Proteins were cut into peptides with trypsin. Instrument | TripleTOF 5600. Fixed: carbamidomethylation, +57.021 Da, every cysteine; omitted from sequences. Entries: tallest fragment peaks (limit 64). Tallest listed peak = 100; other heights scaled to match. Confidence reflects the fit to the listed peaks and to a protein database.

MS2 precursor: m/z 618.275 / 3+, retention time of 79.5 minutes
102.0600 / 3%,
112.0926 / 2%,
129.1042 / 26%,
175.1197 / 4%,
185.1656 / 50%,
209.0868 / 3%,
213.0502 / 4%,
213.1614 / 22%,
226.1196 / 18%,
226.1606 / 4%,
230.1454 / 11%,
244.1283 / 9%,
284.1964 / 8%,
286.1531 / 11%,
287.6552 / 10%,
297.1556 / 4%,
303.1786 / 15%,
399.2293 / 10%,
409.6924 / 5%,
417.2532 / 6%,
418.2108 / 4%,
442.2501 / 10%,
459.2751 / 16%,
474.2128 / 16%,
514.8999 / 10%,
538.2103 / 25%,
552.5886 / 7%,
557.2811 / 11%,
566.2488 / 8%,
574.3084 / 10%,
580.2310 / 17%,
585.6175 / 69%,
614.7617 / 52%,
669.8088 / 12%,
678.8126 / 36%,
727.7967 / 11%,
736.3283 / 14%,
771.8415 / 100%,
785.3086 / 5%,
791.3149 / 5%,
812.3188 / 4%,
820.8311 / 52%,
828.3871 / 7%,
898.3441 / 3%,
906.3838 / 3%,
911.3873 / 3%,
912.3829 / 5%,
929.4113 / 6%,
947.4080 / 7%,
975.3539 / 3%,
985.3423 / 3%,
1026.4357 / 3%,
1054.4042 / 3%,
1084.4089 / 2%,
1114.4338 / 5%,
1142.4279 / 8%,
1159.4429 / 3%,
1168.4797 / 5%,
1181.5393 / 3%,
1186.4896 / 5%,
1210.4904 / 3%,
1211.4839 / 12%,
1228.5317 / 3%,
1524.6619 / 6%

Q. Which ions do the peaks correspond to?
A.
y1	175.1197
a2	185.1656
b2	213.1614
y3^2	230.1454
int. DK	244.1283
b3	284.1964
y2-17	286.1531
y4^2	287.6552
y2	303.1786
b4	399.2293
y6^2	409.6924
y3-17	442.2501
y3	459.2751
y7^2	474.2128
y4-17	557.2811
y4	574.3084
precursor-98^3	585.6175
y10-98^2	614.7617
y11-98^2	678.8126
y11^2	727.7967
y12-98^2	736.3283
y13-98^2	771.8415
y12^2	785.3086
y13-17^2	812.3188
y13^2	820.8311
y14-98^2	828.3871
b8	906.3838
y7-18	929.4113
y7	947.4080
b11-98	1181.5393
y10-98	1228.5317

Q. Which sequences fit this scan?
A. VIADKPS[Phospho]DEEDDRQR
Probability: 0.99

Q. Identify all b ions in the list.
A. b2, b3, b4 and b8.

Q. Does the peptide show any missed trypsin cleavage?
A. 1 in total, after R13.